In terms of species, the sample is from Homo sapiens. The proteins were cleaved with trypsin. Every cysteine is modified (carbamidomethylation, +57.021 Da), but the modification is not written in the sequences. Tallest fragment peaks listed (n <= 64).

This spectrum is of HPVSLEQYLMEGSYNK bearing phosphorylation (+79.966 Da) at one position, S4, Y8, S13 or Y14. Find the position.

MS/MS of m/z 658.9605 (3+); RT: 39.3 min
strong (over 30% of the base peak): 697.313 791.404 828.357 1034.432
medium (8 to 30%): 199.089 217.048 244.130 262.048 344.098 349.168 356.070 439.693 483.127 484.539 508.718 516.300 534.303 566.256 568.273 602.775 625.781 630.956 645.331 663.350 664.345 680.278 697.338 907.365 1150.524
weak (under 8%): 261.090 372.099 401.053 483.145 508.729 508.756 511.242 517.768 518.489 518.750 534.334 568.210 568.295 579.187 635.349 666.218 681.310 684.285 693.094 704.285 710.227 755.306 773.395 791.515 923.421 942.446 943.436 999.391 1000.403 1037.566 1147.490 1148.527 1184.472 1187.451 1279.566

The modification is assigned to Y8: HPVSLEQY(ph)LMEGSYNK. The observation of b5 at 534.303, b6 at 663.350 and b7 at 791.404 is consistent with Y8 and inconsistent with S4. y6 at 697.313, y7 at 828.357 and b8 at 1034.432 will fit Y8 but will not fit S13. The assignment to Y8 agrees with y6 at 697.313, y7 at 828.357 and b8 at 1034.432, while the assignment to Y14 does not.

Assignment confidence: 99%
Annotated peaks: b8 (1034.432) | y6 (697.313) | b7 (791.404) | y7 (828.357) | b5-18 (516.300) | y5 (568.273) | b6 (663.350) | b5 (534.303) | b6-18 (645.331) | y2-17 (244.130) | y6^2+ (349.168) | b8-18^2+ (508.718) | y6-17 (680.278) | y9 (1184.472) | internal ME (261.090) | y4 (511.242) | b7-18 (773.395) | a6 (635.349) | y8-18 (923.421)